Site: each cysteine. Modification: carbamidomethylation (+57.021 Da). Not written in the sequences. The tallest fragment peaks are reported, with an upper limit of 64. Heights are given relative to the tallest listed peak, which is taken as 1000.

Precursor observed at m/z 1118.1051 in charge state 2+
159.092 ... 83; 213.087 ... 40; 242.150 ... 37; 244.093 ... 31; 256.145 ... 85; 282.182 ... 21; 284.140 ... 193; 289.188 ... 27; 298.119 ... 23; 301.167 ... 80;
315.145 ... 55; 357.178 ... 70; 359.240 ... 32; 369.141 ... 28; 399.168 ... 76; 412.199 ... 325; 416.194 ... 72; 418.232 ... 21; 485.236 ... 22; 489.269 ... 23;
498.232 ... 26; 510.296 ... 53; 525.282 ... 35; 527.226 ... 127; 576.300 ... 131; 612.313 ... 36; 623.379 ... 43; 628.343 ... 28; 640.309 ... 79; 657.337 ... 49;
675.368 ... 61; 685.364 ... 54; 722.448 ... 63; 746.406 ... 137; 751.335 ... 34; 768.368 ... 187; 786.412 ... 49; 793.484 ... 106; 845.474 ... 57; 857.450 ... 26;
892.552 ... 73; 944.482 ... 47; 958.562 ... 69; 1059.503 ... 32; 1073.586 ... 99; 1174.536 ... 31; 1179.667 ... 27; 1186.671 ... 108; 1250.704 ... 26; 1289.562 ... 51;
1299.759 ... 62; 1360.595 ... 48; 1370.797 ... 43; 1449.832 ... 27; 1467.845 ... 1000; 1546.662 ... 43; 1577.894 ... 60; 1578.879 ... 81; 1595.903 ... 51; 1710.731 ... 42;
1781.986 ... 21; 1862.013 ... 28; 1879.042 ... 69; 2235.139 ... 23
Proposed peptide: LQDPWQPALLDLVAVSAEAAK
Probability: 99%
Formula: C102H163N25O31
Theoretical neutral mass: 2234.1947 Da
Intensity explained: 76%
Protein's organism: Streptomyces rimosus
Interpreted peaks:
* 159.092 = Imm-W
* 213.087 = int DP
* 242.150 = b2
* 244.093 = int QD
* 256.145 = int PW-CO
* 282.182 = int PAL
* 284.140 = int PW
* 289.188 = y3
* 315.145 = int WQ
* 357.178 = b3
* 399.168 = int DPW
* 412.199 = int PWQ
* 418.232 = y4
* 489.269 = y5
* 510.296 = int PALLD
* 527.226 = int QDPW
* 576.300 = y6
* 612.313 = a5
* 623.379 = int PALLDL
* 640.309 = b5
* 675.368 = y7
* 746.406 = y8
* 768.368 = b6
* 845.474 = y9
* 958.562 = y10
* 1073.586 = y11
* 1186.671 = y12
* 1299.759 = y13
* 1370.797 = y14
* 1449.832 = y15-H2O
* 1467.845 = y15
* 1577.894 = y16-H2O
* 1578.879 = y16-NH3
* 1595.903 = y16
* 1781.986 = y17
* 1862.013 = y18-NH3
* 1879.042 = y18

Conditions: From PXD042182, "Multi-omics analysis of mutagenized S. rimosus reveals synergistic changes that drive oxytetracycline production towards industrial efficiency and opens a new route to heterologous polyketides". Origin (species): Streptomyces rimosus subsp. rimosus. Conditions of this sample: material: cells. The proteins had been digested by trypsin. The data come from Q Exactive HF. Where isotope peaks gave a fragment's charge, it was converted to its singly charged m/z.